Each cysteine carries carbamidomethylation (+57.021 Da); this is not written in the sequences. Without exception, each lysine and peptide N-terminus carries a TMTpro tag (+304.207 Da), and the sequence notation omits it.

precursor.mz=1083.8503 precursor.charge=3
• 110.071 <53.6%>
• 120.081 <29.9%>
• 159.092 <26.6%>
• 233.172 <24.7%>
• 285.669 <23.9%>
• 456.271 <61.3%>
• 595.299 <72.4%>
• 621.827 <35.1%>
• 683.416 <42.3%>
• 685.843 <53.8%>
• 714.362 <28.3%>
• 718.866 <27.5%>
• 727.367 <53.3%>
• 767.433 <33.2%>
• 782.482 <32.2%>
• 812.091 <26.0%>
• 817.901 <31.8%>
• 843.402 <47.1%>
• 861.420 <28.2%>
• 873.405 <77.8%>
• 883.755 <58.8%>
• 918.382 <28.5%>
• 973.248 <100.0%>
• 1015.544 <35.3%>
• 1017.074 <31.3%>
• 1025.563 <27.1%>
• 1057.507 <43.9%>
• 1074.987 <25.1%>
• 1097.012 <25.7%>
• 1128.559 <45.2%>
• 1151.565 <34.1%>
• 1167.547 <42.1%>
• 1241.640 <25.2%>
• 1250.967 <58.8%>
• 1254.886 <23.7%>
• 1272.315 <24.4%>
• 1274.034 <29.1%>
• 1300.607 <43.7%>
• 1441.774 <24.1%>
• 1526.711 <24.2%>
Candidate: HQLVENTDETYSIDNEALYDICFR 99%
Elemental formula: C135[13C]7H214N34[15N]2O49S
Intensity explained: 47%
Bond coverage: 13 of 23
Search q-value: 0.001
From protein: Tubulin beta-2A chain (TUBB2A, Q13885)
Location: 190-213
Observed mass: 3248.529 Da
What each peak is:
Imm-H 110.071
Imm-F 120.081
b2++ 285.669
b5++ 456.271
y4 595.299
b3 683.416
b9++ 685.843
b10-H2O++ 727.367
b4 782.482
b11++ 817.901
b12++ 861.420
y6 873.405
b6 1025.563
y8 1057.507
b16++ 1097.012
b8 1241.640
y10 1300.607

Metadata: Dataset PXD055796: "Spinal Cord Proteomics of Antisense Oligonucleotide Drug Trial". Material from Homo sapiens was analysed. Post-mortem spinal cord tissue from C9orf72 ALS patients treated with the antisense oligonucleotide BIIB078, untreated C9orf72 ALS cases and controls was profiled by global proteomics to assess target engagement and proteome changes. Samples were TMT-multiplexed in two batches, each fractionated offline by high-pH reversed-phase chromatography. Sample conditions: run type: fraction series; material: spinal cord tissue; extract: high-pH reversed-phase peptide fraction; fraction: 49. Cleaved with trypsin. Spectra were recorded on Orbitrap Astral using HCD fragmentation.